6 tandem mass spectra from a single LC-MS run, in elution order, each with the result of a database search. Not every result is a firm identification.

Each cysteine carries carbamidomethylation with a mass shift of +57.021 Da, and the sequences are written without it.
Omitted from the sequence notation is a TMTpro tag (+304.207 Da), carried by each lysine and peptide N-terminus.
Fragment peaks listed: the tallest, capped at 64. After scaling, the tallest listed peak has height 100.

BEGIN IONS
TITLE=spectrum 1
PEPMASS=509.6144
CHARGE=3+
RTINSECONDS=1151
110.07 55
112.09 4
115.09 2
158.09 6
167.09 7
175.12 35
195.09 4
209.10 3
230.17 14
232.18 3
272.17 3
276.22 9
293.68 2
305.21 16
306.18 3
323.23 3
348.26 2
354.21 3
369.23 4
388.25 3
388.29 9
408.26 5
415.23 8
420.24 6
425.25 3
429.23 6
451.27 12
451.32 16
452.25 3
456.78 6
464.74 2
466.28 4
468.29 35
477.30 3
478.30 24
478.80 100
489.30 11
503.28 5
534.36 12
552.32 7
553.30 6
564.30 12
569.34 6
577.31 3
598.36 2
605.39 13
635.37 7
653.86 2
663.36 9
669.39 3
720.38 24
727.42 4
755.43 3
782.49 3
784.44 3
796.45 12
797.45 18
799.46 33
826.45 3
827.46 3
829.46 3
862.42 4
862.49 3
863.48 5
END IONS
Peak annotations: 451.32 is y1 | 598.36 is y2 | 669.39 is y3 | 863.48 is y5 | 420.24 is b1 | 564.30 is b3 | 663.36 is b4 | 720.38 is b5 | 429.23 is b6++ | 464.74 is b7++ | 534.36 is y2-CH4SO | 605.39 is y3-CH4SO | 635.37 is a4 | 503.28 is prec-H2O+++ | 110.07 is imm H | 305.21 is intact tag
Possible sequences:
- DSGVGHAM[Oxidation]K at M+1 (confident)
PTMs: oxidation on M8
Monoisotopic mass: 1524.8216 Da
Order not fixed by the main ion series: S2-G3

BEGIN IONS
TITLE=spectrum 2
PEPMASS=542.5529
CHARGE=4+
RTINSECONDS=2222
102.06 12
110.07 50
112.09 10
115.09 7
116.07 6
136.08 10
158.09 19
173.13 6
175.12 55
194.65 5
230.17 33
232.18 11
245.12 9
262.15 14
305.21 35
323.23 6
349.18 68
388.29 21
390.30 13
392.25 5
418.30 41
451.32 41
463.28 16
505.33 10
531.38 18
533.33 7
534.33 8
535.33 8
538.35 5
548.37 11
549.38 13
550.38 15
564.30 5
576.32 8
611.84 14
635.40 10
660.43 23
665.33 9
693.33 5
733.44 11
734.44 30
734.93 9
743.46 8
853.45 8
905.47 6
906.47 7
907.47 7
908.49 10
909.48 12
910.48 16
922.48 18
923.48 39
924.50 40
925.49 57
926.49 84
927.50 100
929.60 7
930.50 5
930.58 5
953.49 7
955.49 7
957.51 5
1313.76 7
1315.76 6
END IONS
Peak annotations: 451.32 is y1 | 550.38 is y2 | 576.32 is y7++ | 611.84 is y8++ | 418.30 is b1 | 531.38 is b2 | 660.43 is b3 | 743.46 is b4-CH4SO | 390.30 is a1 | 102.06 is imm E | 110.07 is imm H | 112.09 is imm R-NH3 | 305.21 is intact tag
Possible sequences:
- LLEM[Oxidation]HANSREDVK at M+1 (confident)
PTMs: oxidation on M4
Monoisotopic mass: 2165.1760 Da
Order not fixed by the main ion series: M4-H5, N7-D11

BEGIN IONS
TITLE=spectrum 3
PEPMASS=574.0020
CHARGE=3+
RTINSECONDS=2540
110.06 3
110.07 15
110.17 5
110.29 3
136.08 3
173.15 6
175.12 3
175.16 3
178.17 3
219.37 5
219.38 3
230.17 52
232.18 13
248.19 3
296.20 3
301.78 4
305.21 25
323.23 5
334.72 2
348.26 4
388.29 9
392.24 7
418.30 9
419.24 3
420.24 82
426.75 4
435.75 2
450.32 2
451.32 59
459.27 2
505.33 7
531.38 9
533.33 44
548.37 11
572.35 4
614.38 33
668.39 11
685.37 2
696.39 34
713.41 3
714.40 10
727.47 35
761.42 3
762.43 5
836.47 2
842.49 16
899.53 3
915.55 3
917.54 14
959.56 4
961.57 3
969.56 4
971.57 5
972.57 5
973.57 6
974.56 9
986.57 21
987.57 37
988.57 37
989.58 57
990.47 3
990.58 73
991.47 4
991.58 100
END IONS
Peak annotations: 451.32 is y1 | 548.37 is y2 | 418.30 is b1 | 531.38 is b2 | 334.72 is b3++ | 392.24 is b4++ | 435.75 is b5++ | 969.56 is b6 | 426.75 is b5-H2O++ | 110.07 is imm H | 305.21 is intact tag
Possible sequences:
- LIHDSVSDPK at M+1 (likely)

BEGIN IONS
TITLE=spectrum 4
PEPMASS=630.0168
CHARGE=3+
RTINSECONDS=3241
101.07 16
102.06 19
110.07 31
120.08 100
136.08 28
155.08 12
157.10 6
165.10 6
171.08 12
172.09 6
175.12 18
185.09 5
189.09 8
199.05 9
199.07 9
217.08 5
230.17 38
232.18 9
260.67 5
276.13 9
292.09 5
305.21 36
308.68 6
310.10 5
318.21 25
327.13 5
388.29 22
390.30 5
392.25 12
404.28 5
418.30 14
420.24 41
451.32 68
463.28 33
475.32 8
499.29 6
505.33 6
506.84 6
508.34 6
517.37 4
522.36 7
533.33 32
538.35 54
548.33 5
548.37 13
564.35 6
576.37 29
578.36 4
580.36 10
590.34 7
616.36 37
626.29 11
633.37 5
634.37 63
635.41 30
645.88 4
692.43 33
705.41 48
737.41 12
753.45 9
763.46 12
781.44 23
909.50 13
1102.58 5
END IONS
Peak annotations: 451.32 is y1 | 538.35 is y2 | 635.41 is y3 | 318.21 is y3++ | 692.43 is y4 | 763.46 is y5 | 420.24 is b1 | 533.33 is b2 | 634.37 is b3 | 781.44 is b4 | 909.50 is b5 | 260.67 is y2-H2O++ | 616.36 is b3-H2O | 392.25 is a1 | 505.33 is a2 | 753.45 is a4 | 155.08 is int GP | 157.10 is int PS-CO | 185.09 is int PS | 189.09 is int N[Deamidated]T-CO | 199.07 is int N[Deamidated]T-H2O | 217.08 is int N[Deamidated]T | 276.13 is int FQ | 101.07 is imm Q | 120.08 is imm F | 305.21 is intact tag
Possible sequences:
- DITFQN[Deamidated]TAGPSK (likely)
- DITFQNTAGPSK at M+1 (unlikely)
Either deamidation, or the instrument picked a heavier isotope.

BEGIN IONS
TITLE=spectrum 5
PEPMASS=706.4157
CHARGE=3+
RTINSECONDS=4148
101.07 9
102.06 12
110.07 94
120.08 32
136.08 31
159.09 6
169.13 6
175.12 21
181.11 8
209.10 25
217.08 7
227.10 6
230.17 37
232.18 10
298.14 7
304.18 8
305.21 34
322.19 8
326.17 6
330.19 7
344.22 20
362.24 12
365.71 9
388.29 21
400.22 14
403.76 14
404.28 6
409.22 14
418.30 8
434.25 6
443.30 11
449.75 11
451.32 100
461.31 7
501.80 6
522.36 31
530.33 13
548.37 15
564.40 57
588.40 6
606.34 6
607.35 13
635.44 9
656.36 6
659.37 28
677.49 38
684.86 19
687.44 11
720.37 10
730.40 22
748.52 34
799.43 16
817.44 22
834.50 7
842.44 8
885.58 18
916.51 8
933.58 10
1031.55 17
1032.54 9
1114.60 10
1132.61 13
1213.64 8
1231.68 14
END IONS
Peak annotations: 451.32 is y1 | 564.40 is y2 | 677.49 is y3 | 748.52 is y4 | 885.58 is y5 | 443.30 is y5++ | 362.24 is b1 | 530.33 is b3 | 659.37 is b4 | 730.40 is b5 | 817.44 is b6 | 916.51 is b7 | 684.86 is b11++ | 720.37 is b12++ | 799.43 is b6-H2O | 1213.64 is b10-H2O | 181.11 is int HA-CO | 209.10 is int HA | 217.08 is int DT | 298.14 is int PAE | 322.19 is int HAI | 409.22 is int TVHA | 102.06 is imm E | 110.07 is imm H | 305.21 is intact tag
Possible sequences:
- GPAEASVDTVHAILK at M+1 (confident)
PTMs: only the fixed ones
Monoisotopic mass: 2115.2185 Da
Order not fixed by the main ion series: P2-A3, D8-V10

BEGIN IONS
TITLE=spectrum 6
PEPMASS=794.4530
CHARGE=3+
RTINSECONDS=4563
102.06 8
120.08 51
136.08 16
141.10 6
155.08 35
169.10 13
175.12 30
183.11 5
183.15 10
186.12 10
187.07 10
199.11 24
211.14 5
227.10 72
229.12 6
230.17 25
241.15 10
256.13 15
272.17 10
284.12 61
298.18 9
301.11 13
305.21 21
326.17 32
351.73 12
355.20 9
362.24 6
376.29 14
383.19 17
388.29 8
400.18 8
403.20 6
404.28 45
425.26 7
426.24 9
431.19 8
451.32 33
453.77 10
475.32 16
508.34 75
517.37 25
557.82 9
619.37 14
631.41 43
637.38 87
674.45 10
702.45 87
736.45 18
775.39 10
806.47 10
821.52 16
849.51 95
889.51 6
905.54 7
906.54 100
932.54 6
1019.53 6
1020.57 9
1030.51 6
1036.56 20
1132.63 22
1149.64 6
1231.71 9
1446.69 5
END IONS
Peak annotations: 451.32 is y1 | 508.34 is y2 | 637.38 is y3 | 736.45 is y4 | 1036.56 is y7 | 1149.64 is y8 | 404.28 is b1 | 517.37 is b2 | 631.41 is b3 | 702.45 is b4 | 849.51 is b5 | 906.54 is b6 | 1132.63 is b8 | 1231.71 is b9 | 619.37 is y3-H2O | 1019.53 is y7-NH3 | 889.51 is b6-NH3 | 376.29 is a1 | 674.45 is a4 | 821.52 is a5 | 155.08 is int GP | 187.07 is int GE | 199.11 is int PE-CO | 227.10 is int PE | 229.12 is int EV | 284.12 is int GPE | 301.11 is int GEN | 326.17 is int PEV | 383.19 is int GPEV | 400.18 is int GENV | 431.19 is int FGPE | 102.06 is imm E | 120.08 is imm F | 305.21 is intact tag
Possible sequences:
- VINAFGPEVIGENVEGK at M+1 (confident)
PTMs: only the fixed ones
Monoisotopic mass: 2379.3295 Da
Order not fixed by the main ion series: P7-E8, G11-N13

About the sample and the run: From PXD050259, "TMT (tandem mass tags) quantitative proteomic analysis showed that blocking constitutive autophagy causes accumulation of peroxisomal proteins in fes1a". Species: Arabidopsis thaliana. Sample details: material: seedlings; medium: MS solid medium. The enzyme used for digestion was trypsin. The fragmentation method was HCD, and the measurements were made on Q Exactive HF.